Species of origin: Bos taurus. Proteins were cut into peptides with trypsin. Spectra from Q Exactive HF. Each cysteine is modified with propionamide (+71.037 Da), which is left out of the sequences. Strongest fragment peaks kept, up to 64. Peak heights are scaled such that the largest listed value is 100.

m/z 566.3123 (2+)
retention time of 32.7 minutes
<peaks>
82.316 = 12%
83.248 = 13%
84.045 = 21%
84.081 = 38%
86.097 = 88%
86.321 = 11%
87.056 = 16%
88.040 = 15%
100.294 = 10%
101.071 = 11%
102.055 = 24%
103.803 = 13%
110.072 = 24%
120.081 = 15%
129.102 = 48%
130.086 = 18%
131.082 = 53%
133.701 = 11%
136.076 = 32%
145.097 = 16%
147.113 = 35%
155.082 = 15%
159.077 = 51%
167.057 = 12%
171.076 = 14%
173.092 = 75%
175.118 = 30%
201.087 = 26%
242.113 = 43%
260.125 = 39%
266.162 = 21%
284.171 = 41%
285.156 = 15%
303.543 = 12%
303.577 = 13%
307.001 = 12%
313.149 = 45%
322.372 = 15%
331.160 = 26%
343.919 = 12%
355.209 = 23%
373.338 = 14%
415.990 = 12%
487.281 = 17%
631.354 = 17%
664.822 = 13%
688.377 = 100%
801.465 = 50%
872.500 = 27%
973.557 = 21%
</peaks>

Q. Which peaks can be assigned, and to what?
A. y1 +K 147.113, y2 +H 284.171, y3 +A 355.209, y5 +YL 631.354, y6 +G 688.377, y7 +L 801.465, y8 +A 872.500, y9 +T 973.557, y9++ 487.281, b2 +SA 159.077, b3 +T 260.125, b4 +A 331.160, y1-H2O 129.102, y1-NH3 130.086, y2-H2O 266.162, b3-H2O 242.113, b4-H2O 313.149, a2 131.082, int. AT-CO 145.097, int. AT-H2O 155.082, int. AT 173.092, imm K-NH3 84.081, imm L/I 86.097, imm H 110.072, imm Y 136.076

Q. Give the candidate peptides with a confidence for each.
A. SATALGYLAHK 99%

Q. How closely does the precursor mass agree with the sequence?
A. Error +1.4 ppm vs. calculated m/z 566.3115.